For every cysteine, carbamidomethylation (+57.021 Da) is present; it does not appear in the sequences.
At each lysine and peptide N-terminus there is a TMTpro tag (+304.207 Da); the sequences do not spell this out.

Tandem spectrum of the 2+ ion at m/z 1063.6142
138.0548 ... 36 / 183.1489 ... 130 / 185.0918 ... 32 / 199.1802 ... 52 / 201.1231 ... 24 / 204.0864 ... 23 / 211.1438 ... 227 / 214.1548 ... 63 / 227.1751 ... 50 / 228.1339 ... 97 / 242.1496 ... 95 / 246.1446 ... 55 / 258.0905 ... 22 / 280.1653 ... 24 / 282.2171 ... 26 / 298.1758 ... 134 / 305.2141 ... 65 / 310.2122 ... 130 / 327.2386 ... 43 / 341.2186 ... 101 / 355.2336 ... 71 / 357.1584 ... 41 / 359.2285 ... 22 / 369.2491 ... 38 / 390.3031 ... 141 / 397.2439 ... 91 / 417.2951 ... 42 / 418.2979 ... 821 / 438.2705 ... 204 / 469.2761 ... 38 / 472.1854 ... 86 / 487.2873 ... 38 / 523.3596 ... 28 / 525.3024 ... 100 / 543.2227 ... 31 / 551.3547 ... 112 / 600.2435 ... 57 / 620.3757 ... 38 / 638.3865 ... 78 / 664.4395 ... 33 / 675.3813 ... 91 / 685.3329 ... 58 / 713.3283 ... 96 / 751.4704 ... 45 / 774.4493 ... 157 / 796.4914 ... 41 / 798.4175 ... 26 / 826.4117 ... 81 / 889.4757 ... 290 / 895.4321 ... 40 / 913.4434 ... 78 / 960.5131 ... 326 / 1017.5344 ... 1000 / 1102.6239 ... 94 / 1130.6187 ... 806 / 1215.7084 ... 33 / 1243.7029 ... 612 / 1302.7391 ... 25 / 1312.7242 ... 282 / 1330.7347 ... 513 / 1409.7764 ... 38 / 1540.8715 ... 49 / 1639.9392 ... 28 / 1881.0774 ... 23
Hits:
* IPCVDAGLISPLVQLLN (prob. 99%)
Modified residues: only the fixed ones; Elemental formula: C90[13C]7H165N21[15N]2O27S; Theoretical neutral mass: 2125.2142 Da; Bond coverage: 13 of 16; From protein: Rap1 GTPase-GDP dissociation stimulator 1 (Rap1gds1, A0A0G2K1D2); Cleavage: one end was not made by the enzyme
Assigned peaks: y2 = 246.1446; y3 = 359.2285; y4 = 487.2873; y7 = 796.4914; b1 = 418.2979; b3 = 675.3813; b4 = 774.4493; b5 = 889.4757; b6 = 960.5131; b7 = 1017.5344; b8 = 1130.6187; b9 = 1243.7029; b10 = 1330.7347; b12 = 1540.8715; b13 = 1639.9392; b15 = 1881.0774; y2-H2O = 228.1339; y3-H2O = 341.2186; y4-H2O = 469.2761; b10-H2O = 1312.7242; b11-H2O = 1409.7764; a1 = 390.3031; a8 = 1102.6239; a9 = 1215.7084; a10 = 1302.7391; int. PL-CO = 183.1489; int. SP = 185.0918; int. LI-CO = 199.1802; int. IS = 201.1231; int. PL = 211.1438; int. QL-CO = 214.1548; int. LI = 227.1751; int. QL = 242.1496; int. PC = 258.0905; int. ISP-H2O = 280.1653; int. ISP = 298.1758; int. PLV = 310.2122; int. QLL = 355.2336; int. PCV = 357.1584; int. SPLV = 397.2439; int. PLVQ = 438.2705; int. PCVD = 472.1854; int. PCVDA = 543.2227; int. PLVQL = 551.3547; int. PCVDAG = 600.2435; int. PLVQLL = 664.4395; tag ion = 305.2141

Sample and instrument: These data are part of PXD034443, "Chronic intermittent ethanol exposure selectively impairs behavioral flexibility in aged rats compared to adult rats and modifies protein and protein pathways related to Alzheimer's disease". The sample was sourced from Rattus norvegicus. Sample conditions: material: hippocampus; time: aged (70 weeks old at start); tmt mix: ethanol gavage and water gavage rats; fraction: 18. Protein digestion was performed with trypsin. These spectra were measured on Q Exactive HF.